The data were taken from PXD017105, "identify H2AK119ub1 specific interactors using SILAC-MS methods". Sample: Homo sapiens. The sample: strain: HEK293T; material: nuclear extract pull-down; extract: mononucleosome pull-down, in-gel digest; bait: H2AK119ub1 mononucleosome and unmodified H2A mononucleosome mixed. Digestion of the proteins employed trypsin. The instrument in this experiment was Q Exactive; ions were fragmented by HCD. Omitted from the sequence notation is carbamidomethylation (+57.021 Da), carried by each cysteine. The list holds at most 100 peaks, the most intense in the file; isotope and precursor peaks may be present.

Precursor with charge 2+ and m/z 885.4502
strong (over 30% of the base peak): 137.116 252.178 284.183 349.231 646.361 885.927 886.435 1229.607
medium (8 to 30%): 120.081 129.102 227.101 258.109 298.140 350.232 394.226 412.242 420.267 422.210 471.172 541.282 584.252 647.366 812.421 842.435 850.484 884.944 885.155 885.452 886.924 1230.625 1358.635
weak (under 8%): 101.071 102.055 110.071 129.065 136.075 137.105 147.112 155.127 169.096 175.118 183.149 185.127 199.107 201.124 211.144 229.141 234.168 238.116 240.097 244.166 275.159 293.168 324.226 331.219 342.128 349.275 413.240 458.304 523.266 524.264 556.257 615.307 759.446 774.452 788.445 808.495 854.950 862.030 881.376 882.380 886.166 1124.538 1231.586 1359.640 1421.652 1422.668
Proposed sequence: FK(+8)QEPEDELPEAPPK(+8)
ID confidence: confident, 99%
Precursor mass error: +0.2 ppm; Bond coverage: 9 of 14; From protein: Lysine-specific demethylase 2B (KDM2B, Q8NHM5); Residues: 889-903; Precursor neutral mass: 1768.886 Da; Order taken from the database: F1-K2, P5-E8, P10-E11
Annotation: Imm-Q = 101.071, Imm-E = 102.055, Imm-F = 120.081, y1-H2O = 137.116, y1 = 155.127, AP internal = 169.096, LP-CO internal = 183.149, EP-CO internal = 199.107, LP internal = 211.144, EP internal = 227.101, y2-H2O = 234.168, QE-H2O internal = 240.097, y2 = 252.178, QE internal = 258.109, b2 = 284.183, PEA internal = 298.140, y3-H2O = 331.219, PED internal = 342.128, y3 = 349.231, y3 13C = 350.232, b3-H2O = 394.226, b3 = 412.242, y4 = 420.267, EPED internal = 471.172, b4 = 541.282, PEDEL internal = 584.252, y11²⁺ = 615.307, y6 = 646.361, y6 13C = 647.366, y7 = 759.446, b9 = 1124.538, y11 = 1229.607, y12 = 1358.635, y12 13C = 1359.640, b12 = 1421.652, b12 13C = 1422.668